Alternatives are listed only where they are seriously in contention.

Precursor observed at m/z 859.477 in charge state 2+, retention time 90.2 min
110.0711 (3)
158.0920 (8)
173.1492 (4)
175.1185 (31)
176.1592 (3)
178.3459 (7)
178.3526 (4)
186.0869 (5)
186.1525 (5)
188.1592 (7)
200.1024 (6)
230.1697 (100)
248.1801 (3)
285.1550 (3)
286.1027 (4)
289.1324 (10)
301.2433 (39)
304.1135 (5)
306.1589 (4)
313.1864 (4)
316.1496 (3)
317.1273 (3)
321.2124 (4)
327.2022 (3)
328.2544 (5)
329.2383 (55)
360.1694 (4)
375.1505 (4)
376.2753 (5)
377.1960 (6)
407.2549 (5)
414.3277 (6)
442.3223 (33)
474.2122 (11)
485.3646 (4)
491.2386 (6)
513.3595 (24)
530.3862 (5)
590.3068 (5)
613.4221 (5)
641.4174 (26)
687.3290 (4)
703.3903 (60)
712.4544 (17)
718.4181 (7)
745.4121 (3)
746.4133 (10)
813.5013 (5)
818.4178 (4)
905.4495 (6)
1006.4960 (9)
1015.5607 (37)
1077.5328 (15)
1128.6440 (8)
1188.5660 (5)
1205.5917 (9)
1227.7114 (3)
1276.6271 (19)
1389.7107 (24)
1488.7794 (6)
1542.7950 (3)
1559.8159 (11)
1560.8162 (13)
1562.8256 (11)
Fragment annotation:
230.1697,tag ion
703.3903,y6
329.2383,b1
301.2433,a1
1015.5607,b8
442.3223,b2
175.1185,y1
641.4174,b4
513.3595,b3
1389.7107,y13
1276.6271,y12
712.4544,b5
1077.5328,y10
474.2122,y4-NH3
289.1324,y2-NH3
1006.4960,y9
1205.5917,y11
158.0920,y1-NH3
1128.6440,b9
377.1960,y3
905.4495,y8
491.2386,y4
200.1024,internal-AQ
414.3277,a2
304.1135,internal-TSD
590.3068,y5
613.4221,a4
813.5013,b6
1188.5660,y11-NH3
186.0869,internal-NA
818.4178,y7
313.1864,internal-LAQ
306.1589,y2
375.1505,internal-ATSD
286.1027,internal-TSD-H2O
485.3646,a3
360.1694,y3-NH3
327.2022,internal-LVN
285.1550,internal-VNA
317.1273,internal-NAM
316.1496,internal-SDL
1227.7114,b10
Assignment: [+229.1629]-VLAQATSDLVNAMR, probability 99%
PTMs: a TMT 6/10/11-plex tag on the N-terminus
Formula: C70[13C]4H129N20[15N]O23S
Calculated mass: 1716.9395 Da
Cleavages seen: 13 of 13
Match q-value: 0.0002
Measured neutral mass: 1716.939 Da

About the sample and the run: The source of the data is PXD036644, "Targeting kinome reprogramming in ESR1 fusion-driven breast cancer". Species in the dataset: Homo sapiens and Mus musculus. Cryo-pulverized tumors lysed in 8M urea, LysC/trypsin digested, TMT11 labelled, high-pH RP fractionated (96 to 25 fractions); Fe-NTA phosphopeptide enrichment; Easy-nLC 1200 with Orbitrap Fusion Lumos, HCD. Recorded for this sample: material: patient-derived xenograft tumor; clinical group: ER-positive breast cancer; fraction: 04. Digestion: trypsin. Fragmentation was carried out by HCD.